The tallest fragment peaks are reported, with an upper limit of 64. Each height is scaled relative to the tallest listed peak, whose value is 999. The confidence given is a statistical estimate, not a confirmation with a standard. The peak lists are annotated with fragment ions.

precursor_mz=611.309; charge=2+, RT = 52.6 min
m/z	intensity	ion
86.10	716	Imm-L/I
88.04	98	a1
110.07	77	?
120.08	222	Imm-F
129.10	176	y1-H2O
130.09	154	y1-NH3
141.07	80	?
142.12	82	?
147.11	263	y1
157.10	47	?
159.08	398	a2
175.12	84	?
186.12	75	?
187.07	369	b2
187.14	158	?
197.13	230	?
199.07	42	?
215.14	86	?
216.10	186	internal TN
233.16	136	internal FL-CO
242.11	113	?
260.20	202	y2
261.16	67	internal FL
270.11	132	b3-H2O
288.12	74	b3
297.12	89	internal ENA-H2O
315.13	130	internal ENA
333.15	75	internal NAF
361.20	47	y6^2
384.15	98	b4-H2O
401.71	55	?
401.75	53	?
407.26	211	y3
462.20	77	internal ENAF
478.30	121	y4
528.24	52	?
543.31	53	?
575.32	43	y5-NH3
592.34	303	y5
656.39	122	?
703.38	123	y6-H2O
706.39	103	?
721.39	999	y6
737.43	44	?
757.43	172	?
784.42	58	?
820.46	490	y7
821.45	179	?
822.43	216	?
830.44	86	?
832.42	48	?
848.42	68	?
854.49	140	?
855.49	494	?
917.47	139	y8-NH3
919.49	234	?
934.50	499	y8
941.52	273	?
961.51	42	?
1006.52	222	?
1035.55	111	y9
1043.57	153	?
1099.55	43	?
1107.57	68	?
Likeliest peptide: DATNVENAFLK
Conf.: firm
Mods: none
Chemical formula: C53H84N14O19
Theoretical neutral mass: 1220.6037 Da
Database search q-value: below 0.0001
Source protein: Putative rab15, 13, 10, 1, 35, 5, and (A0A3Q0KV72)
Residues whose order the peaks leave open: D1-A2

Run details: Origin (species): Schistosoma mansoni. Reanalysis of shotgun proteomics data from dissected esophageal fragments of adult Schistosoma mansoni worms, aimed at characterising esophageal gland proteins (such as MEG proteins) as potential vaccine antigens. The original design compared esophageal fragments with the posterior male body as a reference proteome. Sample details: material: esophageal fragment of adult worm; time: adult, 45 days after mouse infection. Protein cleavage by trypsin. Spectra from Q Exactive HF.